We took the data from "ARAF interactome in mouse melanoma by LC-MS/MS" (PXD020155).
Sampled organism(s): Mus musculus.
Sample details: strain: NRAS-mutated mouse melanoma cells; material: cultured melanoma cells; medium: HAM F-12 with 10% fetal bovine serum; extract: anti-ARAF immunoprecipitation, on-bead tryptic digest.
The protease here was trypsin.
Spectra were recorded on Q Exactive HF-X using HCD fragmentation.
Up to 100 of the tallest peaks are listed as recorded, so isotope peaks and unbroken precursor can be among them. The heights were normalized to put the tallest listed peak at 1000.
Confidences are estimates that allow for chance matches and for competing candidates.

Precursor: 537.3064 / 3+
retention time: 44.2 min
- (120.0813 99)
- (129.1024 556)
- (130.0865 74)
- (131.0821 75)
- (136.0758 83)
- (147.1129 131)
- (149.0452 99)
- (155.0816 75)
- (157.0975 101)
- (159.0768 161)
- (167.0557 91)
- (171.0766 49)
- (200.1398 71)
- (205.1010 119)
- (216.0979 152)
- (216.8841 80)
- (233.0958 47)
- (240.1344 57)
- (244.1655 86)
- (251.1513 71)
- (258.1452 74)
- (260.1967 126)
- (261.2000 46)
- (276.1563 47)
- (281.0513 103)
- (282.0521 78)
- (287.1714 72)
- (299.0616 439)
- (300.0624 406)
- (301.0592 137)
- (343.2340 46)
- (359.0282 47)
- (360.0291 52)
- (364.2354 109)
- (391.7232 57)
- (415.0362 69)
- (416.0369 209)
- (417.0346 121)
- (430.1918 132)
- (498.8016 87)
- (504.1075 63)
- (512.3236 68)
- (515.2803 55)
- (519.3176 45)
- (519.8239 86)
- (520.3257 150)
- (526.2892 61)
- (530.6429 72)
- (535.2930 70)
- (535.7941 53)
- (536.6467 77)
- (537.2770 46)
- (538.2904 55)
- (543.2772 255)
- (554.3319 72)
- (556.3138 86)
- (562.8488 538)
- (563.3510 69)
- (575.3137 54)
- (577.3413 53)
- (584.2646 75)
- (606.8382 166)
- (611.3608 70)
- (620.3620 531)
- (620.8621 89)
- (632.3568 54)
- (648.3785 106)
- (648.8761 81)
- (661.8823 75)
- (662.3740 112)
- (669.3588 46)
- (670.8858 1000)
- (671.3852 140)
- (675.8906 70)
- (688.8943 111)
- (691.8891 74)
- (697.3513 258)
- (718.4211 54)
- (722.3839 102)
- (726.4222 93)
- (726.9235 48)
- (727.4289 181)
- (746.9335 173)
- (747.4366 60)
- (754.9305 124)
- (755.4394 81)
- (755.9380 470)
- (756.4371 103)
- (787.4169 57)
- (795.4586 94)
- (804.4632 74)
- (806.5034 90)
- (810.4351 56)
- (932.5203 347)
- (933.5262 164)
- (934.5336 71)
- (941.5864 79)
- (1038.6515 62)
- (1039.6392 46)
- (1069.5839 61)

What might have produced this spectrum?
TGGVLLHPIFGGGKEK, confident, 99%

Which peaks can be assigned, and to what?
120.0813 -> F immonium; 129.1024 -> y1-18; 130.0865 -> y1-17; 131.0821 -> a2; 147.1129 -> y1; 159.0768 -> b2; 216.0979 -> b3; 258.1452 -> y2-18; 276.1563 -> y2; 526.2892 -> y10-18^2; 535.2930 -> y10^2; 535.7941 -> y10^2 M+1; 575.3137 -> y6; 648.3785 -> y12^2; 648.8761 -> y12^2 M+1; 722.3839 -> y7; 726.4222 -> y14^2; 726.9235 -> y14^2 M+1; 754.9305 -> y15^2; 932.5203 -> y9; 933.5262 -> y9 M+1; 934.5336 -> y9 M+2; 1069.5839 -> y10

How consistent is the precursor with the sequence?
The m/z should be 537.3069 in theory, so the error is -0.9 ppm.

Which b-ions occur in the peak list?
b2 and b3.

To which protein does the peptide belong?
Transcription initiation factor TFIID subunit 2 (Taf2, Q8C176), residues 399 to 414.